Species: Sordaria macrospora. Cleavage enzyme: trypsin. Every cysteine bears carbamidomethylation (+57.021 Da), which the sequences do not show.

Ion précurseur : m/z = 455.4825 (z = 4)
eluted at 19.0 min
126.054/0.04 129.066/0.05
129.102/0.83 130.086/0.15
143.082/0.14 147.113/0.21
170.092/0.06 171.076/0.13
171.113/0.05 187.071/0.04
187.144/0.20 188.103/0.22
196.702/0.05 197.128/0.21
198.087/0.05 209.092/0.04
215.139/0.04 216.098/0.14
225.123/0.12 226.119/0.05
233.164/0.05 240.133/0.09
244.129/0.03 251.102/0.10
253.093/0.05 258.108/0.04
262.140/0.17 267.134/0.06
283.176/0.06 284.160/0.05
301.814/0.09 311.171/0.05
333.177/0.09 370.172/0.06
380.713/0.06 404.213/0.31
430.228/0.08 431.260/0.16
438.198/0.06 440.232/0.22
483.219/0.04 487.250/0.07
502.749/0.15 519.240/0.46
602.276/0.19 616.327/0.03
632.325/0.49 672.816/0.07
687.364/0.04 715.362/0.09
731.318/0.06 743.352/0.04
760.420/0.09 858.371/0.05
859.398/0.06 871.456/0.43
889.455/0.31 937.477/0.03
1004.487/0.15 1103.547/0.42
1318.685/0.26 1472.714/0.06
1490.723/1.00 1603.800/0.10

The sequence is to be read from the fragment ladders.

Precursor neutral mass is 1817.901 Da (m/z 455.4825, charge state 4+).

y ladder, read from the C-terminal end, beginning with water plus a proton (19.018):
y1 147.113: +128.095 = K
y2 262.140: +115.027 = D
y3 333.177: +71.037 = A
y4 404.213: +71.036 = A
y5 519.240: +115.027 = D
y6 632.325: +113.085 = L/I
y7 760.420: +128.095 = K
y8 889.455: +129.035 = E
y9 1004.487: +115.032 = D
y10 1103.547: +99.060 = V
y12 1318.685: +215.138 = tentatively K + S, order unknown
y14 1490.723: +172.038 = tentatively D + G, order unknown
y15 1603.800: +113.077 = L/I
The gap from the last y ion to the whole peptide (MH+) is 215.11, which corresponds to tentatively K + S, or N + T, or Q + S, order unknown

What the steps support is [gap 215.11]L[gap 172.038][gap 215.138]VDEKLDAADK; they leave the rest open. Each L may be isoleucine.

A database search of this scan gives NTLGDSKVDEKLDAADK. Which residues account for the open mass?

215.11 Da is NT, whose residues add up to 215.091.
172.038 Da is GD, whose residues add up to 172.048.
215.138 Da is SK, whose residues add up to 215.127.
Total: 1817.901 Da calculated, 1817.901 Da from the precursor.

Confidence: almost certain, 99%
Peak labels: 147.113: y1+, 262.140: y2+, 333.177: y3+, 404.213: y4+, 519.240: y5+, 632.325: y6+, 760.420: y7+, 380.713: y7++, 889.455: y8+, 1004.487: y9+, 502.749: y9++, 1103.547: y10+, 616.327: y11++, 1318.685: y12+, 440.232: y12+++, 1490.723: y14+, 1603.800: y15+, 216.098: b2+, 129.102: y1-H2O+, 130.086: y1-NH3+, 244.129: y2-H2O+, 871.456: y8-H2O+, 1472.714: y14-H2O+, 198.087: b2-H2O+, 311.171: b3-H2O+, 483.219: b5-H2O+, 188.103: a2+, 143.082: internal-AA, 171.113: internal-LG, 187.071: internal-DA, 187.144: internal-TL-CO, 197.128: internal-TL-H2O, 215.139: internal-TL, 258.108: internal-DAA, 430.228: internal-DSKV